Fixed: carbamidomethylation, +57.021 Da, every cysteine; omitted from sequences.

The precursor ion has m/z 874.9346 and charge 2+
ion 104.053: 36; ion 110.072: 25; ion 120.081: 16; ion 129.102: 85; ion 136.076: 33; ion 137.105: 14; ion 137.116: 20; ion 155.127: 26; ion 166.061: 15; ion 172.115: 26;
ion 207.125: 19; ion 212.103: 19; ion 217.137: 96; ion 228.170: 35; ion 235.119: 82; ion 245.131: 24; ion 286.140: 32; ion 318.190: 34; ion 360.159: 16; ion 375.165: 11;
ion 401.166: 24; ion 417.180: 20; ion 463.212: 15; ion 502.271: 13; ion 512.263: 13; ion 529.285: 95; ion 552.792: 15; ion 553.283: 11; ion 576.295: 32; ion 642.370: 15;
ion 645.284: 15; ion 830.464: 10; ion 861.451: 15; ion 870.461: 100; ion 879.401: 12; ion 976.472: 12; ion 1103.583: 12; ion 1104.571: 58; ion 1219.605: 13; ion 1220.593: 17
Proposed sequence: MLDGLDPHPMLPNYK(+8) (99%)
Calculated mass: 1747.8517 Da; Mass error: +1.7 ppm; Matched intensity: 78%; Backbone bonds with an ion: 10 of 14; Protein: DNA topoisomerase 2-beta (TOP2B, Q02880); Residues: 900-914; Organism: Homo sapiens
Ion assignments: 104.05: M immonium | 110.07: H immonium | 136.08: Y immonium | 137.12: y1-H2O | 155.13: y1 | 207.13: PH-CO internal | 212.10: PN internal | 217.14: a2 | 235.12: PH internal | 245.13: b2 | 286.14: LDG internal | 318.19: y2 | 360.16: b3 | 375.17: PNY internal | 401.17: DGLD internal | 417.18: b4 | 463.21: PHPM internal | 529.29: y4 | 552.79: y9++ | 553.28: PMLPN internal | 576.30: PHPML internal | 642.37: y5 | 645.28: b6 | 870.46: y7 | 879.40: b8 | 1104.57: y9 | 1219.61: y10 | 1220.59: b11

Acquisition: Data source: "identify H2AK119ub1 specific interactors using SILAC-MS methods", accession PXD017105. Sample: Homo sapiens. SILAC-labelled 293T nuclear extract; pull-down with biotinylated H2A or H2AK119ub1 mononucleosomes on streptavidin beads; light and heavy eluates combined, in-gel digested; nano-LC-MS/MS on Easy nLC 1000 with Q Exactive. Conditions of this sample: strain: HEK293T; material: nuclear extract pull-down; extract: mononucleosome pull-down, in-gel digest; bait: H2AK119ub1 mononucleosome and unmodified H2A mononucleosome mixed. enzyme=trypsin. Measured on Q Exactive (HCD).